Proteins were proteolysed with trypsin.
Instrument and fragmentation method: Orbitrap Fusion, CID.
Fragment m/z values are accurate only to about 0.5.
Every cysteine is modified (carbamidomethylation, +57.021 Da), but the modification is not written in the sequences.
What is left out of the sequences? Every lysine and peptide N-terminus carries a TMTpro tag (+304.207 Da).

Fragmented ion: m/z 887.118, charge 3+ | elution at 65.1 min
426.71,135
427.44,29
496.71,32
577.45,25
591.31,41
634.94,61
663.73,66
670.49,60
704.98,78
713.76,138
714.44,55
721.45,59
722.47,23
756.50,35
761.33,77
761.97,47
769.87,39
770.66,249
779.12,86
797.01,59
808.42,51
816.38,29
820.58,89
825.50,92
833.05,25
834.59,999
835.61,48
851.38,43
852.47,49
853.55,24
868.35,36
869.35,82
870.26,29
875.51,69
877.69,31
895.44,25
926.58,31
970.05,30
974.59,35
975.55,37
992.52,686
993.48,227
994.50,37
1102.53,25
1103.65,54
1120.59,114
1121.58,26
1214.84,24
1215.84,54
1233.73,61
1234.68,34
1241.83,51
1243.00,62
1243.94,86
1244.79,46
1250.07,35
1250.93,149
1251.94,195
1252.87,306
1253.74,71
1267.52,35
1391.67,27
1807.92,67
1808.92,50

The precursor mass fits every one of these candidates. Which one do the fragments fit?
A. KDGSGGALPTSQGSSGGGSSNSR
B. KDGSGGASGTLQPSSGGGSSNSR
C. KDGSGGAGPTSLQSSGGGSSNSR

Option B: KDGSGGASGTLQPSSGGGSSNSR.

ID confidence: confident
Annotation: 834.59 b12^2, 992.52 y11, 770.66 b11^2, 993.48 y11 13C, 1251.94 b8-NH3, 1250.93 b8-H2O, 713.76 b10^2, 426.71 b2^2, 1120.59 y12, 825.50 b12-H2O^2, 1807.92 y21, 1233.73 y13, 634.94 b8^2, 721.45 y8, 808.42 y9, 1808.92 y21 13C, 852.47 b2, 1234.68 y13 13C, 496.71 y11^2, 926.58 b14^2, 970.05 b15^2, 1391.67 y15, 1121.58 y12 13C, 895.44 y10, 1102.53 y12-H2O, 853.55 b2 13C, 722.47 y8 13C